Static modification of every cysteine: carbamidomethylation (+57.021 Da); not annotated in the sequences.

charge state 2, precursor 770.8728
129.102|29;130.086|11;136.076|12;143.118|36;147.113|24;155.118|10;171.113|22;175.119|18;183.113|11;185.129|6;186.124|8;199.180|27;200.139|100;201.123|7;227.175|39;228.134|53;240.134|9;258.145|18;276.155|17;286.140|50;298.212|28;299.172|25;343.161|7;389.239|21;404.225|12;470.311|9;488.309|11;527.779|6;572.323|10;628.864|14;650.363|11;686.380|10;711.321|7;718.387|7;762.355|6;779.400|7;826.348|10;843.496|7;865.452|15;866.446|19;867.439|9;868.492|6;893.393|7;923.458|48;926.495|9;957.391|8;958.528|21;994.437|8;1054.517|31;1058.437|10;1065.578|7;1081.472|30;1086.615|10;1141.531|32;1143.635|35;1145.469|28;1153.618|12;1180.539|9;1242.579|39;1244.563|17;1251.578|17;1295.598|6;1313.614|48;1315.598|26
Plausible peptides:
  NIATSMGSEFVTQR (99%)
Formula: C64H105N19O23S
Precursor error: -2.7 ppm
Share of listed intensity explained: 33%
Bond coverage: 8 of 13
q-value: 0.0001
Observed mass: 1539.731 Da
Marked peaks: {"y1": 175.119, "y3": 404.225, "y5": 650.363, "y6": 779.400, "y8": 923.458, "y10": 1141.531, "y11": 1242.579, "y12": 1313.614, "b2": 228.134, "b3": 299.172, "y12-H2O": 1295.598, "a2": 200.139}
Probably mixed in: GLDLGKDNLQVLEK/2 at m/z 771.43, with y1 147.113, b2 171.113, y2 276.155, b3 286.140, y3 389.239, y4 488.309, y7 843.496, b9 926.495, y8 958.528, y9 1086.615, y10 1143.635, b11 1153.618

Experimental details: Recorded for this sample: organism: Metallosphaera javensis; material: whole cells; treatment: none (host monoculture). The protein sample was treated with trypsin for digestion. Instrument used: Orbitrap Exploris 480. Fragmentation used: HCD.